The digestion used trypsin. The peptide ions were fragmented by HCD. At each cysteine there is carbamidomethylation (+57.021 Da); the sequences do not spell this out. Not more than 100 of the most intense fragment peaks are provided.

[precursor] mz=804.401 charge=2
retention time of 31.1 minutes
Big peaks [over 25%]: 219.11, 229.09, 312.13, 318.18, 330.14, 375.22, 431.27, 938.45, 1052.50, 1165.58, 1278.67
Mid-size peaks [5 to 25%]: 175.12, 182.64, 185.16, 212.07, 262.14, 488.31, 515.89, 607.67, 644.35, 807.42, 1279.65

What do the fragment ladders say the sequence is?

Precursor record: m/z 804.401 | charge 2+ | neutral mass 1606.787 Da.

y series | from C-terminus | start H2O + H+ (19.018):
y1 175.12: +156.10 = R
y 644.35: +469.23 = a gap, not read here
y 807.42: +163.07 = Y
y 938.45: +131.03 = M
y 1052.50: +114.05 = N
y 1165.58: +113.08 = L/I
y 1278.67: +113.09 = L/I
How far from the last y ion to MH+? 329.12 = a gap, not read here

Series: b; read from: N-terminus; start: a proton (1.007):
b2 229.09: +228.08 = a gap that may be M + P, or N + N (this step gives no order)
b3 330.14: +101.05 = T

These steps get as far as {228.08}TLLNMY{469.23}R, leaving the gaps open. I and L are not distinguished.

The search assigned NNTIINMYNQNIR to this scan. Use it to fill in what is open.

Gap 228.08 -> NN (228.086)
Gap 469.23 -> NQNI (469.228)
The whole peptide comes to 1606.789 Da, against 1606.787 measured.

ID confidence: near certain, 99%
Annotation:
175.12 y1+ +R
644.35 y5+
807.42 y6+ +Y
938.45 y7+ +M
1052.50 y8+ +N
1165.58 y9+ +I
1278.67 y10+ +I
229.09 b2+ +NN
330.14 b3+ +T
212.07 b2-NH3+
312.13 b3-H2O+